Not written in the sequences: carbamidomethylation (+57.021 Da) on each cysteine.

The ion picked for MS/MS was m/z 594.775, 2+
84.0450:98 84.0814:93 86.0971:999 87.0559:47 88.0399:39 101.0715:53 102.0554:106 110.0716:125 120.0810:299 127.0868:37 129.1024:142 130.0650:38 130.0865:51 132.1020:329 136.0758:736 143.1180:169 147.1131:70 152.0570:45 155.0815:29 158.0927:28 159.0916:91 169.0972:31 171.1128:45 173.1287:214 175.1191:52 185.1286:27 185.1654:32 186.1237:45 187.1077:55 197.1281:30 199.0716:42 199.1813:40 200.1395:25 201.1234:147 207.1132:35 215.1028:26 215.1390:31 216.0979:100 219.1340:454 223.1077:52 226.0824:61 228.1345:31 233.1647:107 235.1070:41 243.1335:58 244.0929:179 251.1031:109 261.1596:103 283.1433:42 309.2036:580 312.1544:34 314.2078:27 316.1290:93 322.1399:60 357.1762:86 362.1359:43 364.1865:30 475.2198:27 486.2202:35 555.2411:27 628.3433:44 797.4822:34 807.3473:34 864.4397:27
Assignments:
- y1 +L, 132.1020
- y2 +S, 219.1340
- b2 +NE, 244.0929
- b3 +L, 357.1762
- b4 +E, 486.2202
- b7 +SYA, 807.3473
- y2-H2O, 201.1234
- y3-H2O, 364.1865
- b2-H2O, 226.0824
- b5-H2O, 555.2411
- a1, 87.0559
- a2, 216.0979
- internal-YA-CO, 207.1132
- internal-EL-CO, 215.1390
- internal-SY-CO, 223.1077
- internal-YA, 235.1070
- internal-EL, 243.1335
- internal-SY, 251.1031
- internal-SYA, 322.1399
- immonium E-H2O, 84.0450
- immonium L/I, 86.0971
- immonium E, 102.0554
- immonium Y, 136.0758
Possible identities: {"NELESYAYSL": "high, 99%"}
Modifications: none
Matched intensity: 55%
Bond coverage: 6 of 9
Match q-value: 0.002
Source protein: Endoplasmic reticulum chaperone BiP (Hspa5, P20029)
Residues: 564-573
Taxon: Mus musculus
Observed mass: 1187.535 Da
Order taken from the database: N1-E2, S5-A7

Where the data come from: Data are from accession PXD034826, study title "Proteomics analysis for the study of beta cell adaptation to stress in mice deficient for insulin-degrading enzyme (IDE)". Organism of origin: Mus musculus. Experimental condition: strain: NOD; material: pancreatic islets. Proteolytic enzyme: trypsin. The peptides were measured on timsTOF. The peak lists were processed by MaxQuant, which moves fragments of known charge to their 1+ m/z.